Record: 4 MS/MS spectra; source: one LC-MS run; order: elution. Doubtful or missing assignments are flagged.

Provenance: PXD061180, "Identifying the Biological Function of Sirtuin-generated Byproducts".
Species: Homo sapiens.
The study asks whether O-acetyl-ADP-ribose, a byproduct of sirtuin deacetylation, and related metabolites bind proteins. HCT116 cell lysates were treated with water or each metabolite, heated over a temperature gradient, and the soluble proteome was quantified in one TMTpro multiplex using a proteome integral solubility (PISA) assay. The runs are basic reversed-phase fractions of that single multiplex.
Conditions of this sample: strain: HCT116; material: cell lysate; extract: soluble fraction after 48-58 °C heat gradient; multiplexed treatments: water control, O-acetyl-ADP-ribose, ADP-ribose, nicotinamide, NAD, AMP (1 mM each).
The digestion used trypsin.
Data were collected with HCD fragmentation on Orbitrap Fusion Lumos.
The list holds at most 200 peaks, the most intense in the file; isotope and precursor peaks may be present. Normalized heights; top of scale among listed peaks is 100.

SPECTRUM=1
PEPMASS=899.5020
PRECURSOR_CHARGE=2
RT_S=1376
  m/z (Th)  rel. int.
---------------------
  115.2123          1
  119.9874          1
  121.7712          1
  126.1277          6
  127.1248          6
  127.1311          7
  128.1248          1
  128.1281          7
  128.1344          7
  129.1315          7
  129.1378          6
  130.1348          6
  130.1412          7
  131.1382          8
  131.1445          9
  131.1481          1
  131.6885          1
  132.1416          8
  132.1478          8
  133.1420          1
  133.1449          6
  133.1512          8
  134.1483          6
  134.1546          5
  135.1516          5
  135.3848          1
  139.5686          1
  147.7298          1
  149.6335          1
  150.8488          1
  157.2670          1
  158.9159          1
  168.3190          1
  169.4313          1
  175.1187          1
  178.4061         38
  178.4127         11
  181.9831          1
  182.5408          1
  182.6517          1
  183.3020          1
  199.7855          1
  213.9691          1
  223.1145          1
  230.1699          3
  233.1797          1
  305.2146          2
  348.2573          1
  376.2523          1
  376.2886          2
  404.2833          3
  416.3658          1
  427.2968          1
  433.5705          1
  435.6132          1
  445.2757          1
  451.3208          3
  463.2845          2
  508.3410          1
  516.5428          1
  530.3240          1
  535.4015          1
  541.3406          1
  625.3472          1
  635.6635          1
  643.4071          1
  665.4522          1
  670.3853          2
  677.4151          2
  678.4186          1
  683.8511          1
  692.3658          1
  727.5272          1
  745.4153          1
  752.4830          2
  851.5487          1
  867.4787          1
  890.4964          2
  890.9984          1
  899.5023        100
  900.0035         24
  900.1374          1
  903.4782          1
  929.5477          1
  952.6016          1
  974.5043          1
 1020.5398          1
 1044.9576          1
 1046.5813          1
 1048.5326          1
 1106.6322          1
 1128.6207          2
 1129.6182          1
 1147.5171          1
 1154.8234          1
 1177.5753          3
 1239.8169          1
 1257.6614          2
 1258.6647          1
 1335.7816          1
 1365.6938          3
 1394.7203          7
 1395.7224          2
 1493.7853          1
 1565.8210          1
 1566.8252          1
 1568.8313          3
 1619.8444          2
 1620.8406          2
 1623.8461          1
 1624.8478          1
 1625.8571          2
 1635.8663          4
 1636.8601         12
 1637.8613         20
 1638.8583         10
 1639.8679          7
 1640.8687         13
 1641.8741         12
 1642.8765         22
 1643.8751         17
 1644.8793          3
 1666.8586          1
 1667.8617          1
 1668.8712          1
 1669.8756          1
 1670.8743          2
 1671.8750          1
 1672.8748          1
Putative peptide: [+304.2071]-VHELNEEIGK[+304.2071] and a sodium ion in place of a proton (+21.982 Da), position not fixed by the fragments, 40%; or something else, 60%
Fragment ions:
m/z 126.1277: tag reporter
m/z 127.1248: tag reporter
m/z 127.1311: tag reporter
m/z 128.1248: tag reporter
m/z 128.1281: tag reporter
m/z 128.1344: tag reporter
m/z 129.1315: tag reporter
m/z 129.1378: tag reporter
m/z 130.1348: tag reporter
m/z 130.1412: tag reporter
m/z 131.1382: tag reporter
m/z 131.1445: tag reporter
m/z 131.1481: tag reporter
m/z 132.1416: tag reporter
m/z 132.1478: tag reporter
m/z 133.1420: tag reporter
m/z 133.1449: tag reporter
m/z 133.1512: tag reporter
m/z 134.1483: tag reporter
m/z 134.1546: tag reporter
m/z 135.1516: tag reporter
m/z 305.2146: intact tag
m/z 376.2886: a(1)
m/z 404.2833: b(1)
m/z 451.3208: y(1)
m/z 508.3410: y(2)
m/z 541.3406: b(2)
m/z 670.3853: b(3)
m/z 890.4964: prec-H2O²⁺
m/z 890.9984: prec-H2O²⁺ isotope
m/z 899.5023: prec²⁺
m/z 900.0035: prec²⁺ isotope
m/z 1020.5398: a(6)
m/z 1048.5326: b(6)
m/z 1128.6207: y(7)
m/z 1129.6182: y(7) isotope
m/z 1177.5753: b(7)
m/z 1257.6614: y(8)
m/z 1258.6647: y(8) isotope
m/z 1394.7203: y(9)
m/z 1395.7224: y(9) isotope

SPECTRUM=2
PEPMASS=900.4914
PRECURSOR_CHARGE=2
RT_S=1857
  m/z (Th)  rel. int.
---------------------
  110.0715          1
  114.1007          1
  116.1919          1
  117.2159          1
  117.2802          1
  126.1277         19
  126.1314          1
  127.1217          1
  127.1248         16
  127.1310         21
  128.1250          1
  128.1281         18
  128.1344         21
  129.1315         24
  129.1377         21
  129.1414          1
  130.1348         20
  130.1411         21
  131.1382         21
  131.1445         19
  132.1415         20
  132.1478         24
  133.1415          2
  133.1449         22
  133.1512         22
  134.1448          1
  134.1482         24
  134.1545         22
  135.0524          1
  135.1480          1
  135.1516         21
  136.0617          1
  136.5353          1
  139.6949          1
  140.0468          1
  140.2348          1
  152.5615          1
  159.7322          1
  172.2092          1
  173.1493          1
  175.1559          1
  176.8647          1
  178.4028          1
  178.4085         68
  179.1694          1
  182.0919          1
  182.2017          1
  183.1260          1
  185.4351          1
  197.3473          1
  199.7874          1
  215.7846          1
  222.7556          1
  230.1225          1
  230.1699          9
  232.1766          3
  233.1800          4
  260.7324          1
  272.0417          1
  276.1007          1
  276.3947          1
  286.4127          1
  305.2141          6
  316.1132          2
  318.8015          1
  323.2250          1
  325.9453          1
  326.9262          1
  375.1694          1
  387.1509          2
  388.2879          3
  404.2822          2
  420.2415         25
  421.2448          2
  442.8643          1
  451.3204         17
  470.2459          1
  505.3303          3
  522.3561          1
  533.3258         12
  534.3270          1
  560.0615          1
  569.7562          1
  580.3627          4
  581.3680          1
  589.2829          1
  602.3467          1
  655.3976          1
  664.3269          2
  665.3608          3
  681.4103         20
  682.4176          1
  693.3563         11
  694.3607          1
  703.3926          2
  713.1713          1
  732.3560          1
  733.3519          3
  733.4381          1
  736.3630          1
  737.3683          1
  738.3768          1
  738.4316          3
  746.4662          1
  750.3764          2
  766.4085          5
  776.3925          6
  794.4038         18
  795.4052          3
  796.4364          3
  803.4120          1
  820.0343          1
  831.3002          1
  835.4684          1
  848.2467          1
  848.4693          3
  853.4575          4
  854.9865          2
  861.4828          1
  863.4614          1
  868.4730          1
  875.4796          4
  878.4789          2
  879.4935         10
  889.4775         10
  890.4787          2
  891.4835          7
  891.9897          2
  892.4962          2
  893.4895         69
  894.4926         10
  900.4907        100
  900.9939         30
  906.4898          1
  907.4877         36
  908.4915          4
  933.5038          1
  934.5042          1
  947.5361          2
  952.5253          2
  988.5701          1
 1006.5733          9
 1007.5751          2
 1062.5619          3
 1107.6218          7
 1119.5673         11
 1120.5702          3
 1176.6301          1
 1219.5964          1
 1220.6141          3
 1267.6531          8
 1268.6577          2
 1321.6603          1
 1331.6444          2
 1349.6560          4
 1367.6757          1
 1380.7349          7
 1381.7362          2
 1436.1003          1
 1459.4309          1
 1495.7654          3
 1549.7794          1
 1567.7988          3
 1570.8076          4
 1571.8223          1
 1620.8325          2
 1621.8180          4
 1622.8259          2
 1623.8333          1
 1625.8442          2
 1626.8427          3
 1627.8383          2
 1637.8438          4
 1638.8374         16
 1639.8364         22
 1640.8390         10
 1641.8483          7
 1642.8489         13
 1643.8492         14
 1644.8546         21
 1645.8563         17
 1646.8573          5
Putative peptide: [+304.2071]-DIC[+57.0215]TLPDTEK[+304.2071], 99%
Chemical formula: C65[13C]14H132N14[15N]4O26S
Backbone bonds with an ion: 9 of 9
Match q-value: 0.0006
Source protein: Albumin (ALB, P02769)
Fragment ions:
m/z 126.1277: tag reporter
m/z 126.1314: tag reporter
m/z 127.1217: tag reporter
m/z 127.1248: tag reporter
m/z 127.1310: tag reporter
m/z 128.1250: tag reporter
m/z 128.1281: tag reporter
m/z 128.1344: tag reporter
m/z 129.1315: tag reporter
m/z 129.1377: tag reporter
m/z 129.1414: tag reporter
m/z 130.1348: tag reporter
m/z 130.1411: tag reporter
m/z 131.1382: tag reporter
m/z 131.1445: tag reporter
m/z 132.1415: tag reporter
m/z 132.1478: tag reporter
m/z 133.1415: tag reporter
m/z 133.1449: tag reporter
m/z 133.1512: tag reporter
m/z 134.1448: tag reporter
m/z 134.1482: tag reporter
m/z 134.1545: tag reporter
m/z 135.1480: tag reporter
m/z 135.1516: tag reporter
m/z 305.2141: intact tag
m/z 375.1694: IC[+57.0215]T internal
m/z 420.2415: b(1)
m/z 421.2448: b(1) isotope
m/z 451.3204: y(1)
m/z 505.3303: a(2)
m/z 533.3258: b(2)
m/z 534.3270: b(2) isotope
m/z 580.3627: y(2)
m/z 581.3680: y(2) isotope
m/z 665.3608: a(3)
m/z 681.4103: y(3)
m/z 682.4176: y(3) isotope
m/z 693.3563: b(3)
m/z 694.3607: b(3) isotope
m/z 766.4085: a(4)
m/z 776.3925: b(4)-H2O
m/z 794.4038: b(4)
m/z 795.4052: b(4) isotope
m/z 796.4364: y(4)
m/z 875.4796: y(5)-H2O
m/z 879.4935: a(5)
m/z 889.4775: b(5)-H2O
m/z 890.4787: b(5)-H2O isotope
m/z 891.4835: prec-H2O²⁺
m/z 891.9897: prec-H2O²⁺ isotope
m/z 892.4962: prec-H2O²⁺ 2nd isotope
m/z 893.4895: y(5)
m/z 894.4926: y(5) isotope
m/z 900.4907: prec²⁺
m/z 900.9939: prec²⁺ isotope
m/z 907.4877: b(5)
m/z 908.4915: b(5) isotope
m/z 988.5701: y(6)-H2O
m/z 1006.5733: y(6)
m/z 1007.5751: y(6) isotope
m/z 1107.6218: y(7)
m/z 1119.5673: b(7)
m/z 1120.5702: b(7) isotope
m/z 1220.6141: b(8)
m/z 1267.6531: y(8)
m/z 1268.6577: y(8) isotope
m/z 1321.6603: a(9)
m/z 1331.6444: b(9)-H2O
m/z 1349.6560: b(9)
m/z 1380.7349: y(9)
m/z 1381.7362: y(9) isotope

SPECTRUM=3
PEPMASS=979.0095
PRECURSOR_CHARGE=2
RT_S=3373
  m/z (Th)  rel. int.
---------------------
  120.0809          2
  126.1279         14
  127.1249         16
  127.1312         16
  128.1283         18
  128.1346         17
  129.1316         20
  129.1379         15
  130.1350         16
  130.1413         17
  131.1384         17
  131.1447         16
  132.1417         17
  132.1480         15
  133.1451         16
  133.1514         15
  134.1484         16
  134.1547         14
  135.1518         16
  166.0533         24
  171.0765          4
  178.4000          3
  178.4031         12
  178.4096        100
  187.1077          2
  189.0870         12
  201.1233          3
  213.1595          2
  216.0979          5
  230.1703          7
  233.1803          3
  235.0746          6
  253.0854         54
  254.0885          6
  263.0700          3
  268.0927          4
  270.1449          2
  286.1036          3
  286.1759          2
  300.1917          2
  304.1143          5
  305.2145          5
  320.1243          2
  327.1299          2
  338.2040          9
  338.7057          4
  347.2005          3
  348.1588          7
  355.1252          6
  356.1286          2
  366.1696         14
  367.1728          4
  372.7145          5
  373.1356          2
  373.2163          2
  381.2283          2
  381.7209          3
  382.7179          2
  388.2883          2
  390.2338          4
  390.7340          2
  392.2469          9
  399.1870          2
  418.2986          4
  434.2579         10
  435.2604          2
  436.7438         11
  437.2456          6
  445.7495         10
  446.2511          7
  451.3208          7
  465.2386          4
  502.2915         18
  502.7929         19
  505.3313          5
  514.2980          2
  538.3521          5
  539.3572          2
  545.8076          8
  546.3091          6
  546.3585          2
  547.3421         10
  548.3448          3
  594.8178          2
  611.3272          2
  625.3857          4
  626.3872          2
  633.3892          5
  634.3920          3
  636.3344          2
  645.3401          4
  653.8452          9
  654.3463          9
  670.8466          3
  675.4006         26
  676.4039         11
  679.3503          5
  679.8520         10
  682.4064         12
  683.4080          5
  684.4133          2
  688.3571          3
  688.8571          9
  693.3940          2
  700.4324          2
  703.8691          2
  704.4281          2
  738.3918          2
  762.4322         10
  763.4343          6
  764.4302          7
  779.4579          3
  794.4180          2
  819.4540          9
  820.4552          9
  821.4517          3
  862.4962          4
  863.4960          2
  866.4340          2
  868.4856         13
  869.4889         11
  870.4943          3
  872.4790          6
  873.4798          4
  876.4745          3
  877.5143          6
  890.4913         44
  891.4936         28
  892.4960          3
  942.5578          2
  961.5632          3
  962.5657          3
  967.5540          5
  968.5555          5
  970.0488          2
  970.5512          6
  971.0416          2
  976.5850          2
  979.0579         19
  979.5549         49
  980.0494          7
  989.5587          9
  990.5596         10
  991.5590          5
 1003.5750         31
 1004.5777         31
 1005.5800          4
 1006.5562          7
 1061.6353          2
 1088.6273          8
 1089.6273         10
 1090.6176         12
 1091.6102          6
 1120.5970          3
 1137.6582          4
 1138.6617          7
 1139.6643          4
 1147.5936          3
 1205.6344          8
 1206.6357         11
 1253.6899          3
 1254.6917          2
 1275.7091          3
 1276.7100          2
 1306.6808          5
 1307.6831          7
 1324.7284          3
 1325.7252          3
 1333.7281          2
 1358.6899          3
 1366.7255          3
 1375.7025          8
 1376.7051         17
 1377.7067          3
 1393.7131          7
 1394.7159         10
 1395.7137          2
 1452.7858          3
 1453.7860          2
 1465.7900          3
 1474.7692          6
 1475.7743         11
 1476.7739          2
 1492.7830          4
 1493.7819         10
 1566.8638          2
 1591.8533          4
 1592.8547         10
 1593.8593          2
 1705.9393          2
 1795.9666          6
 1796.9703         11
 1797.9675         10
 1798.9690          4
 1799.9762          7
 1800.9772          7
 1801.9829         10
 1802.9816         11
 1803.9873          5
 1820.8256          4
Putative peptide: [+304.2071]-ELQSQISDTSVVLSM[+15.9949], 99%
Chemical formula: C76[13C]7H142N18[15N]2O31S
Backbone bonds with an ion: 14 of 14
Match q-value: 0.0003
Fragment ions:
m/z 126.1279: tag reporter
m/z 127.1249: tag reporter
m/z 127.1312: tag reporter
m/z 128.1283: tag reporter
m/z 128.1346: tag reporter
m/z 129.1316: tag reporter
m/z 129.1379: tag reporter
m/z 130.1350: tag reporter
m/z 130.1413: tag reporter
m/z 131.1384: tag reporter
m/z 131.1447: tag reporter
m/z 132.1417: tag reporter
m/z 132.1480: tag reporter
m/z 133.1451: tag reporter
m/z 133.1514: tag reporter
m/z 134.1484: tag reporter
m/z 134.1547: tag reporter
m/z 135.1518: tag reporter
m/z 166.0533: y(1)
m/z 189.0870: y(2)-CH4SO
m/z 235.0746: y(2)-H2O
m/z 253.0854: y(2)
m/z 254.0885: y(2) isotope
m/z 286.1036: SDT-H2O internal
m/z 286.1759: SVV internal
m/z 300.1917: VLS internal
m/z 304.1143: SDT internal
m/z 305.2145: intact tag
m/z 348.1588: y(3)-H2O
m/z 366.1696: y(3)
m/z 367.1728: y(3) isotope
m/z 434.2579: b(1)
m/z 435.2604: b(1) isotope
m/z 465.2386: y(4)
m/z 547.3421: b(2)
m/z 548.3448: b(2) isotope
m/z 675.4006: b(3)
m/z 676.4039: b(3) isotope
m/z 762.4322: b(4)
m/z 763.4343: b(4) isotope
m/z 862.4962: a(5)
m/z 863.4960: a(5) isotope
m/z 872.4790: b(5)-H2O
m/z 873.4798: b(5)-H2O isotope
m/z 890.4913: b(5)
m/z 891.4936: b(5) isotope
m/z 892.4960: b(5) 2nd isotope
m/z 1003.5750: b(6)
m/z 1004.5777: b(6) isotope
m/z 1005.5800: b(6) 2nd isotope
m/z 1090.6176: b(7)
m/z 1205.6344: b(8)
m/z 1206.6357: b(8) isotope
m/z 1306.6808: b(9)
m/z 1307.6831: b(9) isotope
m/z 1375.7025: b(10)-H2O
m/z 1393.7131: b(10)
m/z 1394.7159: b(10) isotope
m/z 1395.7137: b(10) 2nd isotope
m/z 1474.7692: b(11)-H2O
m/z 1492.7830: b(11)
m/z 1591.8533: b(12)

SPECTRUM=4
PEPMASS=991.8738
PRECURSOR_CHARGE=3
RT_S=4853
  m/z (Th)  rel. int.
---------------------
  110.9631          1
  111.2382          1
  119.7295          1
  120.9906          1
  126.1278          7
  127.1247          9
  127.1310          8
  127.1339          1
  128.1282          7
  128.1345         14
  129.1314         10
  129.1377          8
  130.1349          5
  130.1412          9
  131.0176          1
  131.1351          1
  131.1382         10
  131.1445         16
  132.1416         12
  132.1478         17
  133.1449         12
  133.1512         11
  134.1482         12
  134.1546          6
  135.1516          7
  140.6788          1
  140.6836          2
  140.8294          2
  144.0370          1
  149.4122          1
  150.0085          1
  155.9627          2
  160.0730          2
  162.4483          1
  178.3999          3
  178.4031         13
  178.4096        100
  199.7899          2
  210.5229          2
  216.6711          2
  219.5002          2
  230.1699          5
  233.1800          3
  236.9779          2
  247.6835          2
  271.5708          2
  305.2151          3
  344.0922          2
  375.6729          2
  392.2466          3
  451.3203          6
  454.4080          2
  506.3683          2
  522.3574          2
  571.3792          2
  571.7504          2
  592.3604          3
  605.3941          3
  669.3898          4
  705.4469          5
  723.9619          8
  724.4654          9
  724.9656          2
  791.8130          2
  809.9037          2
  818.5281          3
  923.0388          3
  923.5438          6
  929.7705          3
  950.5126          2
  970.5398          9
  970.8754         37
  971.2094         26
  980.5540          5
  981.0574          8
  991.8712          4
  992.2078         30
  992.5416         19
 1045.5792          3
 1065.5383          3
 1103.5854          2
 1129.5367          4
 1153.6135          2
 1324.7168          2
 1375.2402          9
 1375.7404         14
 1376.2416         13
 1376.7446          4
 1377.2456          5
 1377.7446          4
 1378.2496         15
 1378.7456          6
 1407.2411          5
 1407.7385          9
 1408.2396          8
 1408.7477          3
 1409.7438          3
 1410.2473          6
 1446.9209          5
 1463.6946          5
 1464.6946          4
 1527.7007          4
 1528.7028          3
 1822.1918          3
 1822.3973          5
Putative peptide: [+304.2071]-SSILLD[-18.0106]VK[+304.2071]PWDDETDM[+15.9949]AK[+304.2071], 40%; or something else, 60%
Fragment ions:
m/z 126.1278: tag reporter
m/z 127.1247: tag reporter
m/z 127.1310: tag reporter
m/z 127.1339: tag reporter
m/z 128.1282: tag reporter
m/z 128.1345: tag reporter
m/z 129.1314: tag reporter
m/z 129.1377: tag reporter
m/z 130.1349: tag reporter
m/z 130.1412: tag reporter
m/z 131.1351: tag reporter
m/z 131.1382: tag reporter
m/z 131.1445: tag reporter
m/z 132.1416: tag reporter
m/z 132.1478: tag reporter
m/z 133.1449: tag reporter
m/z 133.1512: tag reporter
m/z 134.1482: tag reporter
m/z 134.1546: tag reporter
m/z 135.1516: tag reporter
m/z 305.2151: intact tag
m/z 392.2466: b(1)
m/z 451.3203: y(1)
m/z 522.3574: y(2)
m/z 592.3604: b(3)
m/z 605.3941: y(3)-CH4SO
m/z 669.3898: y(3)
m/z 705.4469: b(4)
m/z 723.9619: b(8)²⁺
m/z 724.4654: b(8)²⁺ isotope
m/z 724.9656: b(8)²⁺ 2nd isotope
m/z 818.5281: b(5)
m/z 923.0388: b(11)²⁺
m/z 923.5438: b(11)²⁺ isotope
m/z 950.5126: y(6)-CH4SO
m/z 970.5398: prec-CH4SO³⁺
m/z 980.5540: b(12)²⁺
m/z 981.0574: b(12)²⁺ isotope
m/z 991.8712: prec³⁺
m/z 1065.5383: y(7)-CH4SO
m/z 1129.5367: y(7)
m/z 1446.9209: b(8)
m/z 1463.6946: y(10)-CH4SO
m/z 1464.6946: y(10)-CH4SO isotope
m/z 1527.7007: y(10)
m/z 1528.7028: y(10) isotope